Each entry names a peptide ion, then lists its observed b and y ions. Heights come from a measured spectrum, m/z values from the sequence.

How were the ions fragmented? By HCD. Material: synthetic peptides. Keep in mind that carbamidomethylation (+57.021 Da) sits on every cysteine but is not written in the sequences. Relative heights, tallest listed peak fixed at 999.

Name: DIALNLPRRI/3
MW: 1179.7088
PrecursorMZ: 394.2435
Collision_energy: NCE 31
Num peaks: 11
229.1183 57 b2
271.1821 24 y4 2+
288.2030 15 y2
327.7241 16 y5 2+
384.7456 146 y6 2+
441.2876 160 y7 2+
476.8062 999 y8 2+
533.3482 11 y9 2+
541.3569 19 y4
654.4410 5 y5
768.4839 16 y6

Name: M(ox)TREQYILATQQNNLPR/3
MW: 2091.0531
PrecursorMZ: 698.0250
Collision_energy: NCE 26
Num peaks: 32
175.1190 92 y1
272.1717 999 y2
331.6500 69 b5 2+
371.2037 19 y6 2+
385.2558 185 y3
405.1915 16 b3
413.1816 407 b6 2+
435.2330 67 y7 2+
469.7237 515 b7 2+
485.7569 157 y8 2+
499.2987 151 y4
521.2755 68 y9 2+
526.2657 466 b8 2+
561.7842 191 b9 2+
577.8174 49 y10 2+
612.3081 140 b10 2+
613.3416 427 y5
662.2927 181 b5
740.3666 68 b12 2+
741.4002 727 y6
825.3560 776 b6
854.4096 78 b14 2+
869.4588 521 y7
910.9516 190 b15 2+
938.4400 983 b7
970.5065 739 y8
1041.5436 482 y9
1051.5240 452 b8
1122.5612 372 b9
1154.6277 342 y10
1223.6089 129 b10
1351.6675 58 b11

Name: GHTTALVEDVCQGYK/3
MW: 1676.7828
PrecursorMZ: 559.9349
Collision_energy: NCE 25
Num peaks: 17
147.1128 218 y1
291.1557 55 b6 2+
310.1761 57 y2
340.6899 82 b7 2+
367.1976 75 y3
405.2112 39 b8 2+
462.7247 46 b9 2+
468.2201 221 b5
495.2562 159 y4
549.2502 52 y9 2+
581.3042 999 b6
655.2868 633 y5
680.3726 498 b7
754.3552 300 y6
869.3822 650 y7
924.4421 285 b9
998.4247 728 y8

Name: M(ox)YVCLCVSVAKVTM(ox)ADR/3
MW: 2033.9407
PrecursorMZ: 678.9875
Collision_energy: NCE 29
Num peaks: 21
175.1190 163 y1
311.1060 291 b2
361.1830 36 y3
410.1744 303 b3
503.7711 37 y9 2+
547.2872 72 y10 2+
570.2051 31 b4
596.8214 59 y11 2+
609.2661 102 y5
676.8367 348 y12 2+
708.3345 130 y6
733.3787 301 y13 2+
764.3721 27 b13 2+
813.3940 999 y14 2+
836.4294 97 y7
862.9282 779 y15 2+
907.4666 118 y8
944.4599 140 y16 2+
1093.5670 134 y10
1192.6354 45 y11
1352.6661 30 y12